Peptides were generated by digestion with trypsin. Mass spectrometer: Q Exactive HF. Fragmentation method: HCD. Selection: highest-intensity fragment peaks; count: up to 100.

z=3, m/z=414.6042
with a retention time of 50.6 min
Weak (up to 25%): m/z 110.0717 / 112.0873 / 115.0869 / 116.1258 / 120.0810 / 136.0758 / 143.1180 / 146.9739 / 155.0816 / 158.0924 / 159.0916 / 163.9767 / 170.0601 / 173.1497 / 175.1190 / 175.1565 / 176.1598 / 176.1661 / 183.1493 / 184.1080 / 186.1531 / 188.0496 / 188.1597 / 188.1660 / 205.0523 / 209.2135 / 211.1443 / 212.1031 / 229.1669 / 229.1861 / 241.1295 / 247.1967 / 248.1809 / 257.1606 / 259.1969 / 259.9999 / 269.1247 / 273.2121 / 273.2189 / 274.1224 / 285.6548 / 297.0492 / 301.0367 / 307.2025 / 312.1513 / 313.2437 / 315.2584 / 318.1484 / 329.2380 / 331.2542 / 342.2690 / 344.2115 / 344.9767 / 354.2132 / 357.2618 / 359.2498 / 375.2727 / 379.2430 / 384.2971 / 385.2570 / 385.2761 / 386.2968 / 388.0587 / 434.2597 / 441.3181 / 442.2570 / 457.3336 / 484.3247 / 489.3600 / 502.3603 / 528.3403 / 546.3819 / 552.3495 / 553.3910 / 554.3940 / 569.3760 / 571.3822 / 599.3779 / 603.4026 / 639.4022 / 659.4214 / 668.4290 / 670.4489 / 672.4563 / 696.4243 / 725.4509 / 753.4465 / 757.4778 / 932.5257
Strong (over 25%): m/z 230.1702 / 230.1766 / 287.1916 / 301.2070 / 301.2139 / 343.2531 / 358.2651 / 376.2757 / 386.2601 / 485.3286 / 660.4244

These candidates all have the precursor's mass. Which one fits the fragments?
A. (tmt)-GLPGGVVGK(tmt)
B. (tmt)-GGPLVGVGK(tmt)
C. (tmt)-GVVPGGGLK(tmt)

C: (tmt)-GVVPGGGLK(tmt). b and y ions with a match: 2 for A, 3 for B and 13 for C.

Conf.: 0.99
Assigned peaks: internal-PG = 155.0816, internal-PGG = 212.1031, intact tag = 230.1702, a1 = 259.1969, internal-PGGG = 269.1247, b1 = 287.1916, a2 = 358.2651, y1-NH3 = 359.2498, y1 = 376.2757, y6 2+ = 379.2430, b2 = 386.2601, a3 = 457.3336, b3 = 485.3286, y2 = 489.3600, y3 = 546.3819, y4 = 603.4026, b5 = 639.4022, y5 = 660.4244, a6 = 668.4290, b6 = 696.4243, a7 = 725.4509, b7 = 753.4465, y6 = 757.4778